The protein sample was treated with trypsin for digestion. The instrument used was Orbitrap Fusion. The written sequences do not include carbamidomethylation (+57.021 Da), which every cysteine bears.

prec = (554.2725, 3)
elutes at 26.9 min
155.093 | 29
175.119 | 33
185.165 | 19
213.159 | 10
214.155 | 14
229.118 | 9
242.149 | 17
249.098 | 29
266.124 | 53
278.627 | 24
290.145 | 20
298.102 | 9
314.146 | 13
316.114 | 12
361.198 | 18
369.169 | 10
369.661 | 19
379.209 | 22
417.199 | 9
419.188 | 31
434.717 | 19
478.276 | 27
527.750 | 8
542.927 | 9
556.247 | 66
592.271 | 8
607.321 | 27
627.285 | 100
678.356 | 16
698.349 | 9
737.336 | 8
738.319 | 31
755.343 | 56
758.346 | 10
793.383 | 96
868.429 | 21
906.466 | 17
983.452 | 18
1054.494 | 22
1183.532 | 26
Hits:
1) HQLVEADIQAHEDR (99%)
PTMs: none
Intensity explained: 94%
Bonds covered: 12 of 13
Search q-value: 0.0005
Annotated peaks:
  175.119 y1
  290.145 y2
  419.188 y3
  556.247 y4
  278.627 y4²⁺
  627.285 y5
  314.146 y5²⁺
  755.343 y6
  868.429 y7
  434.717 y7²⁺
  983.452 y8
  1054.494 y9
  527.750 y9²⁺
  1183.532 y10
  592.271 y10²⁺
  698.349 y12²⁺
  266.124 b2
  379.209 b3
  478.276 b4
  607.321 b5
  678.356 b6
  793.383 b7
  906.466 b8
  737.336 y6-H2O
  738.319 y6-NH3
  369.169 y6-H2O²⁺
  369.661 y6-NH3²⁺
  249.098 b2-NH3
  361.198 b3-H2O
  185.165 int LV-CO
  213.159 int LV
  214.155 int QL-CO
  229.118 int VE
  242.149 int QL
  298.102 int EAD-H2O
  316.114 int EAD